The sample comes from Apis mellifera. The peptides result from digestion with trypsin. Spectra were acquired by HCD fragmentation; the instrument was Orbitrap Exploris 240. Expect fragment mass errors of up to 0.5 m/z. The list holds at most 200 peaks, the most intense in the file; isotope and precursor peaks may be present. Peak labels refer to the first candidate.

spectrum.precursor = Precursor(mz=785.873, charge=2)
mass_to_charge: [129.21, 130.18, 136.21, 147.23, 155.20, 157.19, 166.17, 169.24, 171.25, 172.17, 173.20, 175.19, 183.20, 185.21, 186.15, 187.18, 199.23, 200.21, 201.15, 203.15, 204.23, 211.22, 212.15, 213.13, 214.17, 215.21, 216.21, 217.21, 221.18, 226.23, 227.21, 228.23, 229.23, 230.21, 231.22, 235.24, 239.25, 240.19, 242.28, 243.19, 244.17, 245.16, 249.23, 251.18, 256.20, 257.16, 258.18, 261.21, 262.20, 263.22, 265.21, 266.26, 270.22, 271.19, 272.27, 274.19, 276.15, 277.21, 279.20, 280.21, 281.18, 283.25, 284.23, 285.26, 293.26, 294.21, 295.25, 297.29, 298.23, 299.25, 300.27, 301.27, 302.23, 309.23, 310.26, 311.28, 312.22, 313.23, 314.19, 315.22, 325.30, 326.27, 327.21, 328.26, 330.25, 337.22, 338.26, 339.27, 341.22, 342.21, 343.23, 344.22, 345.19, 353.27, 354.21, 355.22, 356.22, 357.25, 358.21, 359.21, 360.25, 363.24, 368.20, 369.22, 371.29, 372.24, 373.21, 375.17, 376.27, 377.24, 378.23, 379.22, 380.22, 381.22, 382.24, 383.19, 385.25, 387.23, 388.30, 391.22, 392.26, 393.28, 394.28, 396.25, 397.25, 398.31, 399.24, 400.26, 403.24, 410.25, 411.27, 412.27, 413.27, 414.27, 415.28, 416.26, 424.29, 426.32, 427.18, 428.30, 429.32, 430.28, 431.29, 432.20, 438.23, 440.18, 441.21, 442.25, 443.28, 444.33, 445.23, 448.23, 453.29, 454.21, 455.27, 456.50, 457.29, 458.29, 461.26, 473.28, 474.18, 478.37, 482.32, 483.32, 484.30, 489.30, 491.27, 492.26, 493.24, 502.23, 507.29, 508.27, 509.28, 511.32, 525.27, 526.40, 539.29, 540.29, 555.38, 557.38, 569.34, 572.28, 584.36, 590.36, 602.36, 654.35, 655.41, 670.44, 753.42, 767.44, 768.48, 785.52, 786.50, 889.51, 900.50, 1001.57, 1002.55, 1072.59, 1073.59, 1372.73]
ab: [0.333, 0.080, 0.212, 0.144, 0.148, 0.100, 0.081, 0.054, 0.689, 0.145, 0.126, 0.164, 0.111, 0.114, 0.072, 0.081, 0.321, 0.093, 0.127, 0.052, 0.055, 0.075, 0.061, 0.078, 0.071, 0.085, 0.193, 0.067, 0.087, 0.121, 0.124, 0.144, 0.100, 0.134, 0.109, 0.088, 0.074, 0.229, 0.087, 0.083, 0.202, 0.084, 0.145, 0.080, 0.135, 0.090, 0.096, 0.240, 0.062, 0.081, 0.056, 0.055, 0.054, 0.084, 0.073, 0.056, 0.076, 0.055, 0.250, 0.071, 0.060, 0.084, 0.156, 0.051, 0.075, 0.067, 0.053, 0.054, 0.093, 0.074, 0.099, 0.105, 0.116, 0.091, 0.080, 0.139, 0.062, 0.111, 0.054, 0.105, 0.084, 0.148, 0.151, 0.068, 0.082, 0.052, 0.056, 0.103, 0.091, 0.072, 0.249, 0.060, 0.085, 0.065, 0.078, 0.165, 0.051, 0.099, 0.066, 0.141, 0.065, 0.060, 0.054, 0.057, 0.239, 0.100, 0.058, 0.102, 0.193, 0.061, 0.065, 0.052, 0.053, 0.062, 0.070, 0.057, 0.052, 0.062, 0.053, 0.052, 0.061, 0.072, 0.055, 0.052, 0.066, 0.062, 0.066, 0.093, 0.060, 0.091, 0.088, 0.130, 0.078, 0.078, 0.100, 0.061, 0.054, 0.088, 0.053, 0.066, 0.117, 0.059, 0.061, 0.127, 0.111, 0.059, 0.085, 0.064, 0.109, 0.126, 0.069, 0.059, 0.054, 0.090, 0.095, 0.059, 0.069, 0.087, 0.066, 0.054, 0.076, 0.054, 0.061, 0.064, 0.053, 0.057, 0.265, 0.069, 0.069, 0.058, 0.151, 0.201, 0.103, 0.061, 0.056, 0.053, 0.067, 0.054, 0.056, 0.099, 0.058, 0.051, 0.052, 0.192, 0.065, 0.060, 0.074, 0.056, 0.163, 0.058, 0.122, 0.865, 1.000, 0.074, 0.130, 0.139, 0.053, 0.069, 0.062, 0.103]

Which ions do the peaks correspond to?
  147.23 y1 +K
  261.21 y2 +N
  376.27 y3 +D
  491.27 y4 +D
  590.36 y5 +V
  753.42 y6 +Y
  900.50 y7 +F
  1001.57 y8 +T
  1072.59 y9 +A
  1372.73 y12 +GNE
  199.23 b2 +VV
  256.20 b3 +G
  129.21 y1-H2O
  244.17 y2-NH3
  359.21 y3-NH3
  473.28 y4-H2O
  572.28 y5-H2O
  353.27 b4-NH3
  482.32 b5-NH3
  654.35 b7-NH3
  171.25 a2
  228.23 a3
  136.21 Y immonium
  377.24 y3 isotope
  492.26 y4 isotope
  1002.55 y8 isotope

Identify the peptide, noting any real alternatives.
VVGNEATFYVDDNK, probability 99%

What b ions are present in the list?
b2 and b3.

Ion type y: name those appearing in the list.
y1, y2, y3, y4, y5, y6, y7, y8, y9 and y12.

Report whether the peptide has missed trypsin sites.
None were missed.